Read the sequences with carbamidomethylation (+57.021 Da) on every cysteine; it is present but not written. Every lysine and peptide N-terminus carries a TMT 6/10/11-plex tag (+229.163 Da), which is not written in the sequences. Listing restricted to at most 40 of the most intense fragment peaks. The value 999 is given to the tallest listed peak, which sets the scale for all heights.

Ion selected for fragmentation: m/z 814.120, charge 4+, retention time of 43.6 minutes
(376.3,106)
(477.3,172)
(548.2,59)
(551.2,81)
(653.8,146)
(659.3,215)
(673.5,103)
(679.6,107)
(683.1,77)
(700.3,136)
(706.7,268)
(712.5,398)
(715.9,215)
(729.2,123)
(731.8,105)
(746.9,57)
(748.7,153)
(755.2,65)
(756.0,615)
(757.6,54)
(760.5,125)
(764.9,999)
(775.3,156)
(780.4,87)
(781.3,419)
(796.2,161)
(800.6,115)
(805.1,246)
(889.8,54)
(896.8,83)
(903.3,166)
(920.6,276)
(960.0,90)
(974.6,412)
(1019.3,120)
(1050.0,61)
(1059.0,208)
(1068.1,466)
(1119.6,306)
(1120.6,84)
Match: GEGDAPFSEPGTTSTQRPSS[+79.9663]PET[+79.9663]ATK [65%] or GEGDAPFSEPGTTSTQRPS[+79.9663]S[+79.9663]PETATK [15%] or GEGDAPFSEPGTTSTQRPS[+79.9663]SPET[+79.9663]ATK [10%]
Source protein: Serine/arginine repetitive matrix protein 2 (SRRM2, Q9UQ35)
Location: 304-329
Ions assigned (top candidate): y1 = 376.3, y2 = 477.3, y3 = 548.2, y9^2 = 653.8, b5 = 659.3, y10-H3PO4^2 = 683.1, y17^3 = 712.5, y4 = 729.2, y10^2 = 731.8, y11-H3PO4^2 = 746.9, y5-H3PO4 = 760.5, y13^2 = 889.8, b16^2 = 896.8, b7 = 903.3, b17^2 = 974.6, y16^2 or y17-H3PO4^2 = 1019.3, y17-H2O^2 = 1059.0, y17^2 = 1068.1, b9 = 1119.6, b9 13C = 1120.6

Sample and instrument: The sample was prepared from Homo sapiens. Conditions of this sample: strain: HEK293T; material: cells; extract: phosphopeptide enrichment (Fe-NTA); fraction: 4. Proteins were cut into peptides with trypsin. The fragmentation method was CID, and the measurements were made on Orbitrap Fusion Lumos. Fragment tolerance: 0.5 m/z.